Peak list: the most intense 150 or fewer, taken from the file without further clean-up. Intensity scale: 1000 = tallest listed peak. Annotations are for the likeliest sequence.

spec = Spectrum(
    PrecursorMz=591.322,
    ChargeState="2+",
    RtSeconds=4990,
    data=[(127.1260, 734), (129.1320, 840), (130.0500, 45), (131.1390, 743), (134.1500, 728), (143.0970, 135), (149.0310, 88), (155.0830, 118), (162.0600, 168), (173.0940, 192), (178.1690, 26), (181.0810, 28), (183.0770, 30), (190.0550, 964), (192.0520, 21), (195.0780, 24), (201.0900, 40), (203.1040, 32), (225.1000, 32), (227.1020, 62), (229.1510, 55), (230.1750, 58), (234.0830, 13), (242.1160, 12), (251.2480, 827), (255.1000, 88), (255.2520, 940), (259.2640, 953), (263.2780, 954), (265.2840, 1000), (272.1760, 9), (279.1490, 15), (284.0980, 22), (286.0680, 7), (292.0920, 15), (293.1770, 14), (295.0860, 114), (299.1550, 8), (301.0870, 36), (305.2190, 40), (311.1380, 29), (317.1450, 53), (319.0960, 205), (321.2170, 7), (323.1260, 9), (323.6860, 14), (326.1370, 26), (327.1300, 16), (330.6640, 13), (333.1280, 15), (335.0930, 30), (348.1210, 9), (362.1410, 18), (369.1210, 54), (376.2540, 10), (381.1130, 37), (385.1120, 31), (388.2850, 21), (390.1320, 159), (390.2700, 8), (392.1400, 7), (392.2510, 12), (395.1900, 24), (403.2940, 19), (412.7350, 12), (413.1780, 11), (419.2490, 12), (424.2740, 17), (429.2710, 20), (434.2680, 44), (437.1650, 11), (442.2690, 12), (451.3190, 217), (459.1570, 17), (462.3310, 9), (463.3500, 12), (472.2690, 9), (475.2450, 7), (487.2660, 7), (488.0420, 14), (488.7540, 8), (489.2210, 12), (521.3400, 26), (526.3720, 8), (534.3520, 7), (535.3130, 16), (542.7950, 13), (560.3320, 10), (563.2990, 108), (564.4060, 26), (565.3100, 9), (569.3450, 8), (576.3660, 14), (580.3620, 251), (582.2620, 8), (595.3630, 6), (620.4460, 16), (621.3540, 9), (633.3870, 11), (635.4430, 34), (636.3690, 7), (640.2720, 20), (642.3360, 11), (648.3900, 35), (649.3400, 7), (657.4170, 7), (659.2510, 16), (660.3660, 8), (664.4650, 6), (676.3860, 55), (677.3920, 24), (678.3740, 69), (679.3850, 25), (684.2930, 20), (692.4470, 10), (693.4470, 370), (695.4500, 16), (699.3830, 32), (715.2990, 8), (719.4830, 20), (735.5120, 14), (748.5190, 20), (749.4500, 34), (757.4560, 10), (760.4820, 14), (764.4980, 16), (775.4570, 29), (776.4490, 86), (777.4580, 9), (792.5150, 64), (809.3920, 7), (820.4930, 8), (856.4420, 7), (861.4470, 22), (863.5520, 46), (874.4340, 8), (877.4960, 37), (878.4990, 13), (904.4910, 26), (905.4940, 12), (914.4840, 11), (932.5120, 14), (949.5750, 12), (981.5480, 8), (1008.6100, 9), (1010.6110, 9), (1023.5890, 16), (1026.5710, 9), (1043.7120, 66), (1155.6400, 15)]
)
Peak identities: y_1 at 451.3190; y_2 at 580.3620; y_3 at 693.4470; y_4 at 792.5150; y_5 at 863.5520; b_1 at 190.0550; b_2 at 319.0960; b_3 at 390.1320; b_2-CH4SO at 255.1000; b_2-H2O at 301.0870; b_3-CH4SO at 326.1370; a_1 at 162.0600; a_3 at 362.1410; reporter at 127.1260; reporter at 129.1320; reporter at 131.1390; reporter at 134.1500
Candidates:
1) [+42.0106]-M[+15.9949]EAVIEK[+304.2071] [highly likely, 95%]
Modified residues: acetylation on the N-terminus, oxidation on M1 and a TMTpro tag on K7
Chemical formula: C45[13C]7H89N9[15N]2O17S
Cleavages seen: 6 of 6
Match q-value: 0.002
Stretches of unproven order: none

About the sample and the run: Organism of origin: Cricetulus griseus. Experimental condition: run type: fraction series; strain: CHO-K1 GS; material: cells; extract: tryptic peptides, high pH reversed-phase fraction; fraction: fraction 1. Proteins were proteolysed with trypsin. MS used: timsTOF Pro.